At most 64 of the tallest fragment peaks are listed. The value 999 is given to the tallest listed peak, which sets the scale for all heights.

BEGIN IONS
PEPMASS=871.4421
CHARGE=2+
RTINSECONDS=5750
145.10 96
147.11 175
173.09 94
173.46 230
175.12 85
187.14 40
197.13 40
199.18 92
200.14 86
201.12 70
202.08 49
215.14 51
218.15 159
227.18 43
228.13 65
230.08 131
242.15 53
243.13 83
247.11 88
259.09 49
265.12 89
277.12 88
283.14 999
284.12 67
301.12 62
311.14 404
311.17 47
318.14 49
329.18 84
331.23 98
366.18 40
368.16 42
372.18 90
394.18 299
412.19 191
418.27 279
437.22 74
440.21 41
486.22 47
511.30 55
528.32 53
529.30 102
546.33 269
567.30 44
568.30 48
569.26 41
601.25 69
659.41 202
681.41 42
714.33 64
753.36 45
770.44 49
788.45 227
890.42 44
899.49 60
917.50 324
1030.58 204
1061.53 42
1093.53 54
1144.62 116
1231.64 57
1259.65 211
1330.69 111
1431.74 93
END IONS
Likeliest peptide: FYTAN(+0.98)NLEEIQSLAK
Probability correct: 0.95
Alternatives: none in contention
PTMs: deamidation on N5; Molecular formula: C78H120N18O27; Bond coverage: 13 of 14; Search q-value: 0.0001; Order not fixed by the main ion series: F1-Y2
Labelled peaks:
mz,ion
145.10,internal-TA-CO
147.11,y1
173.09,internal-TA
200.14,y2-H2O
201.12,y2-NH3
202.08,internal-N(+0.98)N-CO
215.14,internal-LE-CO
218.15,y2
228.13,internal-NL
230.08,internal-N(+0.98)N
242.15,internal-IQ
243.13,internal-LE
247.11,internal-YT-H2O
259.09,internal-EE
265.12,internal-YT
283.14,a2
301.12,internal-AN(+0.98)N
311.14,b2
311.17,internal-IQS-H2O
329.18,internal-IQS
331.23,y3
372.18,internal-LEE
394.18,b3-H2O
412.19,b3
418.27,y4
486.22,internal-NLEE
528.32,y5-H2O
529.30,y5-NH3
546.33,y5
659.41,y6
770.44,y7-H2O
788.45,y7
899.49,y8-H2O
917.50,y8
1030.58,y9
1144.62,y10
1259.65,y11
1330.69,y12
1431.74,y13

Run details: Species of origin: Fusobacterium nucleatum subsp. nucleatum ATCC 23726. Peptides were produced with trypsin as the protease. Precursors were fragmented using HCD; instrument: Orbitrap Fusion.